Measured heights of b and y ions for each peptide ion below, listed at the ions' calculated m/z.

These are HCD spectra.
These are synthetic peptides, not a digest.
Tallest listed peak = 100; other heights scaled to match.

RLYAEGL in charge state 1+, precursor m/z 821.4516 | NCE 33
132.102 5 y1+
189.123 7 y2+
270.192 16 b2+
318.166 7 y3+
389.203 5 y4+
433.256 15 b3+
504.293 19 b4+
633.336 100 b5+
690.357 24 b6+

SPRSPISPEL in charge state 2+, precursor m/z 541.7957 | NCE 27
132.102 11 y1+
185.092 3 b2+
261.145 2 y2+
341.193 2 b3+
358.197 63 y3+
363.201 2 b7++
411.727 15 b8++
428.225 2 b4+
445.229 16 y4+
476.248 17 b9++
638.362 38 b6+
725.394 100 b7+
951.489 20 b9+

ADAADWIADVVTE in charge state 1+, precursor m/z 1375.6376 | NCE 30
258.108 25 b3+
329.146 13 b4+
444.173 70 b5+
630.252 100 b6+
743.336 82 b7+
814.373 15 b8+
929.400 45 b9+
1028.468 28 b10+

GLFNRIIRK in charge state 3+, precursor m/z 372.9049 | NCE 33
147.113 7 y1+
171.113 5 b2+
303.214 2 y2+
343.245 4 y5++
400.267 17 y6++
416.298 5 y3+
473.801 100 y7++
529.382 7 y4+
530.343 2 y8++

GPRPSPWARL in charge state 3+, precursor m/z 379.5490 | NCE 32
132.102 6 y1+
155.081 3 b2+
156.095 4 b3++
204.621 2 b4++
248.137 5 b5++
288.203 5 y2+
296.664 5 b6++
311.183 30 b3+
321.690 11 y5++
359.240 71 y3+
408.235 4 b4+
491.783 2 y8++
495.267 100 b5+
540.309 1 y9++
545.319 83 y4+
642.372 19 y5+
729.404 2 y6+

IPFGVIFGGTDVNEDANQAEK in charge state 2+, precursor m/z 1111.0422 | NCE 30
147.113 7 y1+
211.144 19 b2+
276.155 7 y2+
347.193 17 y3+
358.213 8 b3+
415.234 27 b4+
475.251 9 y4+
514.302 100 b5+
589.294 17 y5+
627.386 34 b6+
660.331 31 y6+
774.455 14 b7+
797.853 3 y15++
831.476 3 b8+
904.401 10 y8+
1018.444 25 y9+
1054.500 18 y20++
1104.572 7 b11+
1117.512 16 y10+
1203.641 6 b12+
1232.539 12 y11+
1333.587 8 y12+
1390.608 17 y13+
1447.630 48 y14+
1594.698 32 y15+
1707.782 14 y16+

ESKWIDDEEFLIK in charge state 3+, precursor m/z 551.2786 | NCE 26
147.113 63 y1+
217.082 11 b2+
260.197 51 y2+
260.678 9 y4++
325.200 3 y5++
345.177 2 b3+
373.281 33 y3+
380.187 2 b6++
389.721 5 y6++
437.701 2 b7++
447.234 15 y7++
502.222 2 b8++
504.748 13 y8++
520.349 89 y4+
531.256 6 b4+
561.290 3 y9++
566.743 1 b9++
640.278 2 b10++
644.340 5 b5+
649.392 100 y5+
718.377 15 y11++
759.367 4 b6+
761.893 12 y12++
778.435 42 y6+
874.394 3 b7+
893.461 54 y7+
1003.437 2 b8+
1008.488 38 y8+
1121.573 2 y9+
1132.479 2 b9+
1279.548 1 b10+
1307.652 2 y10+

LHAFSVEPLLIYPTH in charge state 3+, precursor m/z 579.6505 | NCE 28
156.077 27 y1+
251.150 10 b2+
257.124 8 y2+
259.124 2 y4++
315.666 2 y5++
322.187 10 b3+
328.182 2 b6++
354.177 97 y3+
372.208 6 y6++
392.703 11 b7++
441.229 43 b8++
469.256 8 b4+
477.276 53 y8++
497.771 13 b9++
517.241 84 y4+
554.313 10 b10++
556.288 13 b5+
610.856 2 b11++
630.325 62 y5+
655.356 30 b6+
743.409 54 y6+
784.399 100 b7+
856.493 10 y7+
881.452 3 b8+
953.545 18 y8+
994.536 40 b9+
1107.620 14 b10+
1220.704 1 b11+

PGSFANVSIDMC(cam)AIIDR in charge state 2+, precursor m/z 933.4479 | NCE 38
155.081 37 b2+
175.119 97 y1+
242.114 68 b3+
290.146 12 y2+
389.182 23 b4+
403.230 7 y3+
460.219 37 b5+
574.262 22 b6+
587.351 11 y5+
673.330 8 b7+
747.382 8 y6+
878.422 98 y7+
993.449 46 y8+
1106.533 21 y9+
1193.565 100 y10+
1292.634 41 y11+
1406.677 33 y12+
1477.714 10 y13+

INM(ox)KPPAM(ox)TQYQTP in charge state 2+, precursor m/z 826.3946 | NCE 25
116.071 17 y1+
217.118 38 y2+
228.134 10 b2+
345.177 9 y3+
375.170 26 b3+
503.265 23 b4+
654.310 14 b11++
712.831 10 y12++
718.339 43 b12++
768.863 100 b13++
769.853 32 y13++
1016.490 14 b9+
1149.525 22 y10+
1435.671 16 b12+

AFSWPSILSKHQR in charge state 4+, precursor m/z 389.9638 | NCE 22
175.119 4 y1+
219.113 12 b2+
220.622 1 y3++
284.669 3 y4++
294.515 2 y7+++
303.178 3 y2+
306.145 3 b3+
328.185 14 y5++
355.877 24 y9+++
384.727 48 y6++
417.903 2 y10+++
440.236 11 y3+
441.269 25 y7++
484.785 34 y8++
492.224 3 b4+
495.937 2 y12+++
533.312 100 y9++
568.331 3 y4+
626.352 9 y10++
655.363 9 y5+
669.867 4 y11++
676.309 2 b6+
768.448 5 y6+

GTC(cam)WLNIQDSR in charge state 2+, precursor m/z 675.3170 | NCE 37
159.076 4 b2+
175.119 21 y1+
262.151 100 y2+
377.178 16 y3+
505.237 31 y4+
618.321 32 y5+
732.363 97 y6+
845.448 96 y7+
1031.527 48 y8+
1191.557 8 y9+

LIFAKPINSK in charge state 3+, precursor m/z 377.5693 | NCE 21
227.175 9 b2+
234.145 1 y2+
279.666 1 y5++
343.713 7 y6++
348.188 1 y3+
379.232 4 y7++
452.766 100 y8++
509.308 19 y9++
558.325 21 y5+
686.420 5 y6+
757.457 4 y7+